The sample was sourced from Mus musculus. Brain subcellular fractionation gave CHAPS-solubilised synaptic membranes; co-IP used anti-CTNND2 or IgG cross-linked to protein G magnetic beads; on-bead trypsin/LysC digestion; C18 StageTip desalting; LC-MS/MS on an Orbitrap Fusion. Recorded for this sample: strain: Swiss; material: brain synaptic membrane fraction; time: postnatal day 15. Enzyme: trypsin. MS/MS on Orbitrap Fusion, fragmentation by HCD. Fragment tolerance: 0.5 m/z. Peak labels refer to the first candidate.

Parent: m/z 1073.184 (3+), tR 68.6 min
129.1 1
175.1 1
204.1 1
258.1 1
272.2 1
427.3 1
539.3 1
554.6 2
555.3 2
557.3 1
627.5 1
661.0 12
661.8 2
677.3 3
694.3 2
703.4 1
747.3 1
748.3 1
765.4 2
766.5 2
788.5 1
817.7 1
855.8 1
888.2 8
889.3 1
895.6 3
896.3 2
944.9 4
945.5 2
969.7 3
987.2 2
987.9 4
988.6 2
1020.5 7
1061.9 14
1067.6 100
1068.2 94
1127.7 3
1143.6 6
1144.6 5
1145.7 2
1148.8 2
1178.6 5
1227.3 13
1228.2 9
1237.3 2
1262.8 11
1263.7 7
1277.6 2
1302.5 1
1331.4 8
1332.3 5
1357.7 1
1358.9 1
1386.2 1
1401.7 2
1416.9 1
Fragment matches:
554.6 y_8^2+
661.0 y_10^2+ +PD
1227.3 y_21^2+
1262.8 y_22^2+ +A
1331.4 y_23^2+ +H
888.2 y_23^3+
944.9 y_25^3+ +GL
694.3 b_6
677.3 b_6-NH3
895.6 a_9
1067.6 prec-H2O^3+
Interpretation: QEEGLHAGTMLTTLTAQDPDRYMQQNIR [probable]
Elemental formula: C134H217N41O47S2; Calculated mass: 3216.5292 Da; Cleavages seen: 6 of 27; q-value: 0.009; From protein: Cadherin-2 (Cdh2, P15116); Protein's organism: Mus musculus; Precursor neutral mass: 3216.530 Da